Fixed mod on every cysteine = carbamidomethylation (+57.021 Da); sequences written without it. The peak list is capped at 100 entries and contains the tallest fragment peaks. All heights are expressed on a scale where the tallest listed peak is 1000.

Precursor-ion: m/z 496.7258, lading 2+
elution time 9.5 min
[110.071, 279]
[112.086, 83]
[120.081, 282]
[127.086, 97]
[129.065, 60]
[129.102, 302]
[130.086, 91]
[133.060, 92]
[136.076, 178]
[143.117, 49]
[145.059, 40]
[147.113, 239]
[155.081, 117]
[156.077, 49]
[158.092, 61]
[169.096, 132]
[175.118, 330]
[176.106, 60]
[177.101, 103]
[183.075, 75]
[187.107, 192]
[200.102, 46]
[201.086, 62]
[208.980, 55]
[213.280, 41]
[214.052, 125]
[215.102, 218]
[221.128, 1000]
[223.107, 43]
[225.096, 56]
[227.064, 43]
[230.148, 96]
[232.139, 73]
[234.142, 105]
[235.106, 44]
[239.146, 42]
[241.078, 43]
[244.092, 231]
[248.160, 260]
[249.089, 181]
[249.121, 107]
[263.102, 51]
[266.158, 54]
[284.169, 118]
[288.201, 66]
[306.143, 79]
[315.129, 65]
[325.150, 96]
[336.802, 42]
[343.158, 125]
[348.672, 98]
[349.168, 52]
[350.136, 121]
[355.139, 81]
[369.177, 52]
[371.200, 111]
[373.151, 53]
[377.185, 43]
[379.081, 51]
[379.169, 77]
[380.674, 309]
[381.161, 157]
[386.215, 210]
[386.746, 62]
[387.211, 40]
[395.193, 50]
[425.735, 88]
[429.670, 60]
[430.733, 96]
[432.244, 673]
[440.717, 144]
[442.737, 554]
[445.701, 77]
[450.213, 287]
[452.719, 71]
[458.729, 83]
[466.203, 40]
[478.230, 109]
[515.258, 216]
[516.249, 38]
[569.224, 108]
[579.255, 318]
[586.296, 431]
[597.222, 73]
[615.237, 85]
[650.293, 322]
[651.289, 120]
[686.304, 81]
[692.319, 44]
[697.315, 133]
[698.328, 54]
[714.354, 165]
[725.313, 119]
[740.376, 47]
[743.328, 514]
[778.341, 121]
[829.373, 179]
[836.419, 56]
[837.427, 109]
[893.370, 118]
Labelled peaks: imm R-NH3 = 112.086 | y1-NH3 = 158.092 | y1 = 175.118 | a2 = 187.107 | b2 = 215.102 | y2 = 232.139 | int(DQA) = 315.129 | b3-H2O = 325.150 | b3 = 343.158 | y3 = 379.169 | y7-H2O^2 = 380.674 | y7-NH3^2 = 381.161 | y4-CH4SO = 386.215 | y4 = 450.213 | y5-CH4SO = 515.258 | y5 = 579.255 | y6 = 650.293 | b7-CH4SO = 697.315 | y7-CH4SO = 714.354 | y7 = 778.341 | y8-CH4SO = 829.373 | y8 = 893.370
Proposed sequence: VDQAEAM(+15.99)GR [confident]
Calculated mass: 991.4393 Da; Mass error: -2.3 ppm; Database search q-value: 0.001; Measured neutral mass: 991.437 Da

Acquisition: The protease used was trypsin. Spectra were acquired by HCD fragmentation; the instrument was Q Exactive.